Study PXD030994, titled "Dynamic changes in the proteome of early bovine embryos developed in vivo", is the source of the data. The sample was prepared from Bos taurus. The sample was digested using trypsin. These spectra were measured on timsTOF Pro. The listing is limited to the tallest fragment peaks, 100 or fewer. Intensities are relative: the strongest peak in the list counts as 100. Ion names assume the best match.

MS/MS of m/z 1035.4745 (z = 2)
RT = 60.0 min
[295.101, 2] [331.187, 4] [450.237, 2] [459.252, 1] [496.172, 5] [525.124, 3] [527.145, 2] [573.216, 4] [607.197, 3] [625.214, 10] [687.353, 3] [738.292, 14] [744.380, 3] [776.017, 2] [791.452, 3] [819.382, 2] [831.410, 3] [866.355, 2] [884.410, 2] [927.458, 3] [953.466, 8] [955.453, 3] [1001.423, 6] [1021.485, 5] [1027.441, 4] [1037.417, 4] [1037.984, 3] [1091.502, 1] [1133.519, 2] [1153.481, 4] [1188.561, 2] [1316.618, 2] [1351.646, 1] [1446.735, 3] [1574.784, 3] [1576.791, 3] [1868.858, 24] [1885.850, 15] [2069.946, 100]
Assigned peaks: y2 295.101 | y4 496.172 | y5 625.214 | y6 738.292 | y7 866.355 | y16 1868.858 | b10 1091.502 | b14 1574.784 | y5-H2O 607.197 | y12-CH4SO 1351.646 | p 2069.946
Hits:
  NSPNELEVHAIQLENSEM(+15.99) (very likely)
Formula: C85H136N24O34S
Bonds covered: 7 of 17
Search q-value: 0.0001
Taxon: Bos taurus
Observed mass: 2068.934 Da
Residues whose order the peaks leave open: N1-S2, P3-A10, N15-S16, E17-M18